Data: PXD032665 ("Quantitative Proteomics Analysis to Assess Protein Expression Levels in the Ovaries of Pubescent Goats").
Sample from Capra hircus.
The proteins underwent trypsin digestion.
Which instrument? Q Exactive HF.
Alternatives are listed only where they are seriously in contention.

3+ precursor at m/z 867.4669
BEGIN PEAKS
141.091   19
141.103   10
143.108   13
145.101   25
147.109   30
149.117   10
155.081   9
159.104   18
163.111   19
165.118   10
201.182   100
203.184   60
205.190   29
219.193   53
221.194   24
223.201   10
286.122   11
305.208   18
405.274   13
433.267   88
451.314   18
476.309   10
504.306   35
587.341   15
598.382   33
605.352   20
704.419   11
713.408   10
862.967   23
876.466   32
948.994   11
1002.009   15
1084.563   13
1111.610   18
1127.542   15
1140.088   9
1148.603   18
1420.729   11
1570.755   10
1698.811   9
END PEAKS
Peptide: (itraq8)-QATVGDINTERPGMLDFK(itraq8)
Estimated confidence: 99%
Modifications: an iTRAQ 8-plex tag on the N-terminus and an iTRAQ 8-plex tag on K18
Molecular formula: C99[13C]14H186N30[15N]2O35S
Precursor error: -3.9 ppm
Matched intensity: 44%
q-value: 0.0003
Order not fixed by the main ion series: G5-D6, I7-R11, P12-L15
Fragment ions:
433.267 b1
504.306 b2
598.382 y2
876.466 b6
862.967 y12++
605.352 b3
1111.610 y7
305.208 tag ion
451.314 y1
587.341 b3-H2O
1002.009 b16++
405.274 a1
1084.563 y17++
286.122 internal PGM
948.994 y14++
704.419 b4
476.309 a2
713.408 y3
155.081 internal PG